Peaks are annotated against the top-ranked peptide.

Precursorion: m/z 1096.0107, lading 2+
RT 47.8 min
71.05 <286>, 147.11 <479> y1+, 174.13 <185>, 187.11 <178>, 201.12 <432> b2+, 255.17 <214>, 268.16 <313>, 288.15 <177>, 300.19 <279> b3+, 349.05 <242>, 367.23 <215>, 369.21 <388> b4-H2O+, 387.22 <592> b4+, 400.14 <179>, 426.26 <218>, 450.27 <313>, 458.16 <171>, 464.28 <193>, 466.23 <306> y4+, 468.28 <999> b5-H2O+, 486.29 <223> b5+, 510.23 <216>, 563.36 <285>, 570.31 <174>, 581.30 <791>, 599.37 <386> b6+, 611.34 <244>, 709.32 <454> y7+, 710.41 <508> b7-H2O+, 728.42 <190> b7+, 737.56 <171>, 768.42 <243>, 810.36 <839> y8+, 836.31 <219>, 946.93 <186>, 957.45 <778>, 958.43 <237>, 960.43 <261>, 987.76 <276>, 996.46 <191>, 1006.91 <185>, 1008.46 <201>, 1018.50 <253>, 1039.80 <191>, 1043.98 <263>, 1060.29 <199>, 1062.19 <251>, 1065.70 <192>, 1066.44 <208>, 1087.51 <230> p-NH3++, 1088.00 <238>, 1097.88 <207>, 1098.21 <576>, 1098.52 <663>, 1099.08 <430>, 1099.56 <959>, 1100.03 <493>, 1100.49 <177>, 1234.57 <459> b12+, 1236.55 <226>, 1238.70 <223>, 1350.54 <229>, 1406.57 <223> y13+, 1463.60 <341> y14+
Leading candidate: TVVSVLEGGDNYFTGADMSTK [very high]
Modifications: none | Chemical formula: C94H147N23O35S | Calculated monoisotopic mass: 2190.0151 Da | Error: -3.7 ppm | Share of listed intensity explained: 35% | From protein: Nitrite reductase [NAD(P)H] large subunit (nirB, G4SVJ2) | Position in protein: 302-322 | Observed mass: 2190.007 Da | Order taken from the database: T1-V2, G9-Y12, G15-D17, M18-T20

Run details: Taxonomy: Methylotuvimicrobium alcaliphilum 20Z. The sample: material: cells; medium: Pi medium with methane. Protease used: trypsin. Measurements were performed with 6550 iFunnel Q-TOF LC/MS as the instrument.